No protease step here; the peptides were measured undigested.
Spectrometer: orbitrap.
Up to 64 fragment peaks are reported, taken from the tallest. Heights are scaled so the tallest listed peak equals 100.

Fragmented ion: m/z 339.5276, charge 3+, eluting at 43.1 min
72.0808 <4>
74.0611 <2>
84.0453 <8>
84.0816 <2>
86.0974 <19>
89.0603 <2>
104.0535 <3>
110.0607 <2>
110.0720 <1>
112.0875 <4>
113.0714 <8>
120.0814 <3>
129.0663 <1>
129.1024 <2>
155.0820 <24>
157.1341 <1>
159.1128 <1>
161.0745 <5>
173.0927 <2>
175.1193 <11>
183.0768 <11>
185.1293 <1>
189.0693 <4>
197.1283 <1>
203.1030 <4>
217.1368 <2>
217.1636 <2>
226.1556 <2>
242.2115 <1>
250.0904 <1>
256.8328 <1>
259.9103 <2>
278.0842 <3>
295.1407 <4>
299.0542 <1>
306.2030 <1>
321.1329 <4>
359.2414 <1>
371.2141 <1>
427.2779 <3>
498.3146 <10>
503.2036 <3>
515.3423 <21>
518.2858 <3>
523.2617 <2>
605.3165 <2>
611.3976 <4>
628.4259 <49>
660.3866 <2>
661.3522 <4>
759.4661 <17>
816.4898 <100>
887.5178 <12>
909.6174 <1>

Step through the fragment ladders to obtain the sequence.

The precursor is at m/z 339.5276, its charge is 3+, and its neutral mass is 1015.561 Da.

Here is the y series, read from the C-terminus and starting from water plus a proton (19.018):
y1 175.1193: +156.1015 = R
y? 515.3423: +340.2230 = a stretch that the mass alone does not identify
y? 628.4259: +113.0836 = L/I
y? 759.4661: +131.0402 = M
y? 816.4898: +57.0237 = G
y? 887.5178: +71.0280 = A
Step from the last y ion to MH+: 129.05 = E

What the steps support is EAGML(340.2230 Da)R; they leave the rest open. L is written for L/I.

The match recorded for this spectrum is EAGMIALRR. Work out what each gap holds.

The gap of 340.2230 is ALR, calculated 340.222.
The whole peptide comes to 1015.560 Da, against 1015.561 measured.

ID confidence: near certain
What each peak is: imm(E-H2O) = 84.0453, imm(L/I) = 86.0974, imm(M) = 104.0535, imm(R-NH3) = 112.0875, int AG = 129.0663, int IA-CO = 157.1341, int GM-CO = 161.0745, a(2)+ = 173.0927, y(1)+ = 175.1193, b(2)-H2O+ = 183.0768, int IA = 185.1293, int GM = 189.0693, y(5)-NH3++ = 306.2030, y(3)-NH3+ = 427.2779, y(4)-NH3+ = 498.3146, y(4)+ = 515.3423, y(5)-NH3+ = 611.3976, y(5)+ = 628.4259, y(6)+ = 759.4661, y(7)+ = 816.4898, y(8)+ = 887.5178